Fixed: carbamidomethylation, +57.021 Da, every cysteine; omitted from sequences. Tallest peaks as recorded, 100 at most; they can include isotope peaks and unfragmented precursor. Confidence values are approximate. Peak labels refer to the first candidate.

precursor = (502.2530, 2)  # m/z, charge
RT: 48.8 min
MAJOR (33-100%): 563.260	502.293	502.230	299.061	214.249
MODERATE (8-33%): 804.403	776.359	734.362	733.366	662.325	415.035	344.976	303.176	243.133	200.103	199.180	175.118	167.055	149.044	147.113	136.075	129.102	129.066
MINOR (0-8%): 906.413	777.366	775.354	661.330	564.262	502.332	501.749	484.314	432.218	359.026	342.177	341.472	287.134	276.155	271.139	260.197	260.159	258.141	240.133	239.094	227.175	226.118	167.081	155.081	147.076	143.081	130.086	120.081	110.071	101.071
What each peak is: 101.071 a2+, 129.066 b2+, 175.118 y1+, 200.103 b3+, 271.139 b4+, 303.176 y3+, 342.177 b5+, 432.218 y4+, 563.260 y5+, 564.262 y5+ 13C, 662.325 y6+, 733.366 y7+, 804.403 y8+
Call: GAAAAVMEAGR [0.99]
Molecular formula: C40H70N14O14S | Calculated monoisotopic mass: 1002.4917 Da | Precursor mass error: -0.2 ppm | Bonds covered: 8 of 10 | From protein: Phosphoribosylformylglycinamidine synthase subunit PurL (purL, B9L956) | Termini: one end was not made by the enzyme

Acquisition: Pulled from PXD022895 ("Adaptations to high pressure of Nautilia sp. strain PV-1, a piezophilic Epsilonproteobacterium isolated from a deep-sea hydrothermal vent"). This sample is of Nautilia sp. PV-1 origin. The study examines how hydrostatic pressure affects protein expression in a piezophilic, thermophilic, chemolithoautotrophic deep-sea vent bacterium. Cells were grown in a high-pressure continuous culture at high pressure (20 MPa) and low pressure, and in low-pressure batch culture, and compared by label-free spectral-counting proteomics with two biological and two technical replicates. The sample: strain: PV-1; material: cells; genome: NZ_CP026530. Enzymatic digestion was performed using trypsin. Instrument of acquisition: Q Exactive HF.